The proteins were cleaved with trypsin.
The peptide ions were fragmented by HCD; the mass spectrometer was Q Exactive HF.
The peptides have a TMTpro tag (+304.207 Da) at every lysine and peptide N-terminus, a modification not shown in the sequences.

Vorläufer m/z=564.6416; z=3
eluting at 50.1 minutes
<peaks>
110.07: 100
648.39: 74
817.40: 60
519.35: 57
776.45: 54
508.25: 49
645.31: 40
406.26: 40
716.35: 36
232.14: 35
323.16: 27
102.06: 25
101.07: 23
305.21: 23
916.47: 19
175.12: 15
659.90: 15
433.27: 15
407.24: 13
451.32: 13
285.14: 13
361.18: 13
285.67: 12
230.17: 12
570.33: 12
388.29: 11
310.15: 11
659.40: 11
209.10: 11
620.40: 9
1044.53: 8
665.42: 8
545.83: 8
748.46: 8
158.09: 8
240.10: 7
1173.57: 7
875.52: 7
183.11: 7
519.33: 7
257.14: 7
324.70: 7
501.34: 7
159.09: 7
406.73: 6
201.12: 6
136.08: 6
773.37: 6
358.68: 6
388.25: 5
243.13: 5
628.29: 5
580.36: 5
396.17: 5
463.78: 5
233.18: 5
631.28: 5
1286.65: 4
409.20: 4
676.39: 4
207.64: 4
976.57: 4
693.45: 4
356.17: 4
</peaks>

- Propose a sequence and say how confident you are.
  - TLEQVTAHFEGR | secure

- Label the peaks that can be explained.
  110.07 = H immonium | 648.39 = b3+ | 817.40 = y7+ | 519.35 = b2+ | 776.45 = b4+ | 508.25 = y4+ | 645.31 = y5+ | 406.26 = b1+ | 716.35 = y6+ | 232.14 = y2+ | 323.16 = y5++ | 102.06 = E immonium | 101.07 = Q immonium | 305.21 = intact tag | 916.47 = y8+ | 175.12 = y1+ | 285.14 = internal HF | 361.18 = y3+ | 310.15 = internal TAH | 209.10 = internal AH | 620.40 = a3+ | 1044.53 = y9+ | 748.46 = a4+ | 158.09 = y1-NH3+ | 1173.57 = y10+ | 875.52 = b5+ | 183.11 = internal VT-H2O | 257.14 = internal HF-CO | 501.34 = b2-H2O+ | 201.12 = internal VT | 358.68 = y6++ | 243.13 = internal LE | 628.29 = y5-NH3+ | 1286.65 = y11+ | 409.20 = y7++ | 976.57 = b6+ | 356.17 = internal AHF

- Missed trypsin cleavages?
  Count: 0.

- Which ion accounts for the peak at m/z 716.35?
  Peak at m/z 716.35, assigned y6+: the last 6 residues (AHFEGR), charge 1+.

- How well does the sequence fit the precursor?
  Theory gives m/z 564.6394; the error is then +3.9 ppm.

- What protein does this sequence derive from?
  Solute carrier family 2, facilitated glucose transporter member 8 (Slc2a8, Q9JIF3), residues 466 to 477.